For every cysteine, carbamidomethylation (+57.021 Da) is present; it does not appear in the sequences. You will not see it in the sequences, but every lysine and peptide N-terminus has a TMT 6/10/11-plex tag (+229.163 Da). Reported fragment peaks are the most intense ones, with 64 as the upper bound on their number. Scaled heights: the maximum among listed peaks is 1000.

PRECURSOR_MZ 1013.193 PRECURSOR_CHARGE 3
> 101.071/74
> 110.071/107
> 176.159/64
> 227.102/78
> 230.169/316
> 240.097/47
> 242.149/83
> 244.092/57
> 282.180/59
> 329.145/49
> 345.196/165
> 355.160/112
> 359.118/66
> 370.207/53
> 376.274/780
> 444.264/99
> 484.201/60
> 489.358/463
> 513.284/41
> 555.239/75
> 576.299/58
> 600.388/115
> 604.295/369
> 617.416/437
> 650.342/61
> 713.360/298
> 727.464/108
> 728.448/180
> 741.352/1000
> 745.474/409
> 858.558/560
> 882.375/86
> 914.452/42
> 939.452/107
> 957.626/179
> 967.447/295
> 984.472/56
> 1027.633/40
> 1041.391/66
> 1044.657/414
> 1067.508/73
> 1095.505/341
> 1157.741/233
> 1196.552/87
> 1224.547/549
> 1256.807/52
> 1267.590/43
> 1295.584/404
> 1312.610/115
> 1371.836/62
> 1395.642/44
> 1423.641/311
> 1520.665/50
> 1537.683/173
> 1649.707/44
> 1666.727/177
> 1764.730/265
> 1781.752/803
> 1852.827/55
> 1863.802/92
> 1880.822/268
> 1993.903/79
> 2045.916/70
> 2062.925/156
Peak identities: 101.071 = imm(Q); 110.071 = imm(H); 227.102 = internal PE; 230.169 = whole tag; 242.149 = internal LQ; 244.092 = internal NE; 329.145 = internal QEA; 345.196 = b1; 355.160 = internal PEQ; 359.118 = internal NED; 370.207 = internal LQQ; 376.274 = y1; 444.264 = b2; 484.201 = internal PEQE; 489.358 = y2; 555.239 = internal PEQEA; 576.299 = a3; 600.388 = y3-17; 604.295 = b3; 617.416 = y3; 713.360 = a4; 727.464 = y4-18; 728.448 = y4-17; 741.352 = b4; 745.474 = y4; 858.558 = y5; 882.375 = b13-18^2; 939.452 = a6; 957.626 = y6; 967.447 = b6; 1027.633 = y7-17; 1044.657 = y7; 1067.508 = a7; 1095.505 = b7; 1157.741 = y8; 1196.552 = a8; 1224.547 = b8; 1256.807 = y9; 1267.590 = a9; 1295.584 = b9; 1371.836 = y10; 1395.642 = a10; 1423.641 = b10; 1520.665 = b11-17; 1537.683 = b11; 1649.707 = b12-17; 1666.727 = b12; 1764.730 = b13-17; 1781.752 = b13; 1852.827 = a14; 1863.802 = b14-17; 1880.822 = b14; 1993.903 = b15; 2062.925 = b16-18
Best candidate: DVCHPEQEAQNEDVLSVLQQLK (0.99)
Chemical formula: C124[13C]8H215N33[15N]2O44S
Calculated monoisotopic mass: 3036.5592 Da
Share of listed intensity explained: 95%
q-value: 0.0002
Species: Nematostella vectensis
Neutral mass: 3036.557 Da
Stretches of unproven order: P5-E6

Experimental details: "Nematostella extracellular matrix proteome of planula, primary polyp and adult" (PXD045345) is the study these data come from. The sample was taken from Nematostella vectensis. Recorded for this sample: material: decellularized mesoglea (extracellular matrix). For digestion, trypsin was used. These spectra were measured on Q Exactive.